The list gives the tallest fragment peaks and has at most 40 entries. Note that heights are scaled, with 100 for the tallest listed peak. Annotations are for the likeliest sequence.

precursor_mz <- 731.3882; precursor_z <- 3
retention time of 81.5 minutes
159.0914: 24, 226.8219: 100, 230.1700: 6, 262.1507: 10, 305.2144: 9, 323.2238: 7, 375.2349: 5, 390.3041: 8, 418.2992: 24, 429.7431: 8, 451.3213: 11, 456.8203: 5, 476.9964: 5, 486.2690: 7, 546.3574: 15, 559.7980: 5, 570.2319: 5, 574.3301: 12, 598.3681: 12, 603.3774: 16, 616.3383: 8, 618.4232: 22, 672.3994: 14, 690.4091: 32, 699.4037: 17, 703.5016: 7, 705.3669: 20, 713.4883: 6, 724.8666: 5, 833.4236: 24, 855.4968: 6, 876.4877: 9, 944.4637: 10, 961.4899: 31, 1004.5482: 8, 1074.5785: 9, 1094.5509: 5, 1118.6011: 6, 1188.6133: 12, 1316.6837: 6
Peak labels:
262.1507  y2 +SR
375.2349  y3 +L
574.3301  y5 +AQ
705.3669  y6 +M
833.4236  y7 +Q
961.4899  y8 +Q
1074.5785  y9 +L
1188.6133  y10 +N
1316.6837  y11 +Q
418.2992  b1 +(tmtpro)-L
546.3574  b2 +Q
603.3774  b3 +G
690.4091  b4 +S
876.4877  b5 +W
1004.5482  b6 +Q
1118.6011  b7 +N
486.2690  y4-NH3
944.4637  y8-NH3
672.3994  b4-H2O
390.3041  a1
159.0914  imm W
305.2144  whole tag
What it could be:
1. (tmtpro)-LQGSWQNLQQMAQLSR, probability 0.99
Theoretical neutral mass: 2191.1493 Da
Precursor mass error: -3.0 ppm
Bonds covered: 13 of 15
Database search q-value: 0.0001
Source protein: Uncharacterized protein (Bd0826, Q6MPM2)
Species: Bdellovibrio bacteriovorus
Observed mass: 2191.143 Da

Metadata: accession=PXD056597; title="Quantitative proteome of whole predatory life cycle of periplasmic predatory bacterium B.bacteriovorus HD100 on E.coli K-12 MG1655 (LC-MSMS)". Sample origin: Bdellovibrio bacteriovorus HD100. Sample details: strain: HD100 and K-12 MG1655; material: cell pellet; genotype: wild type; medium: Ca/HEPES buffer. Proteins were subjected to digestion with trypsin. Spectrometer: Orbitrap Fusion Lumos.